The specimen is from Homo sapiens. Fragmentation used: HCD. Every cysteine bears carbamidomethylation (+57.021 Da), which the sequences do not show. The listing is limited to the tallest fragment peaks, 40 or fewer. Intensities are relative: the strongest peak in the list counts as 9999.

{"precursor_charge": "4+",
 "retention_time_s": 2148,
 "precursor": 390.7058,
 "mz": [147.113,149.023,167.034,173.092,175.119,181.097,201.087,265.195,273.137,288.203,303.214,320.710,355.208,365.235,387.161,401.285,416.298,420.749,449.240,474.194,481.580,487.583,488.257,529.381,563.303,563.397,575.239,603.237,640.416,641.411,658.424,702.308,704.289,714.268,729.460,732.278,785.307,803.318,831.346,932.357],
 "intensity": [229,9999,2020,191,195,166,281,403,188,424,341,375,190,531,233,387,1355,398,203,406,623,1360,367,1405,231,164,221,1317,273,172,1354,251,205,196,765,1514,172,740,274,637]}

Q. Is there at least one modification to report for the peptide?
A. No, none.

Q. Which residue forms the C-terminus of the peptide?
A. K, lysine.

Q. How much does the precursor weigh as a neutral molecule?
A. The expression (m/z − 1.00728) × 4 evaluates to 1558.794 Da.

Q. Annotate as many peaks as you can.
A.
y1: 147.113
y2: 303.214
y3: 416.298
y4: 529.381
y4(2+): 265.195
y5: 658.424
y6: 729.460
y6(2+): 365.235
y11(3+): 449.240
y12(3+): 487.583
b6: 702.308
b7: 831.346
y5-H2O: 640.416
y5-H2O(2+): 320.710
y7-H2O(2+): 420.749
internal DRD: 387.161
internal DRDS: 474.194

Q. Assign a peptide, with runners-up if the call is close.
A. VDRDSEEAEIIRK
Probability correct: 99%

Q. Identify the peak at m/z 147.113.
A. The signal at m/z 147.113 is annotated y1: the last residue (K), charge 1+.

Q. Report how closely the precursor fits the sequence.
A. m/z (calc) = 390.7061; error = -0.6 ppm.

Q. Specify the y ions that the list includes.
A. y1, y2, y3, y4, y5, y6, y11 and y12.